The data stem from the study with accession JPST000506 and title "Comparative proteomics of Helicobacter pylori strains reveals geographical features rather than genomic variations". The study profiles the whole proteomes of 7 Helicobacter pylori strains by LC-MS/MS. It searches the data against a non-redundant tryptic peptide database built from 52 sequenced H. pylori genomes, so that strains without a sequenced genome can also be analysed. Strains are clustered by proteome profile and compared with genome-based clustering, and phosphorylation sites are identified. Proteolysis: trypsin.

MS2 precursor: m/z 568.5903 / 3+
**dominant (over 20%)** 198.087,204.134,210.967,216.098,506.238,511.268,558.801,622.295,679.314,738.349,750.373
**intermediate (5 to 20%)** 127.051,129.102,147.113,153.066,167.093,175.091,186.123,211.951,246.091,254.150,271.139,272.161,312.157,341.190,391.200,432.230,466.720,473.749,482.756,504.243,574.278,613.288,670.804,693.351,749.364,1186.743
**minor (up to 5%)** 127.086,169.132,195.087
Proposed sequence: GSAMNPVDH(cam)PHGGGEGK - likely, 70%
Observed mass: 1702.749 Da
What each peak is: 147.113: y1 +K, 204.134: y2 +G, 167.093: y3^2 +E, 504.243: y6 +GGG, 738.349: y8 +PH, 466.720: y9^2 +H(cam), 622.295: y12^2 +PVD, 679.314: y13^2 +N, 216.098: b3 +GSA, 129.102: y1-18, 186.123: y2-18, 613.288: y12-18^2, 670.804: y13-17^2, 127.051: b2-18, 198.087: b3-18, 195.087: internal HG, 246.091: internal MN, 312.157: internal PVD, 506.238: internal PVDH(cam)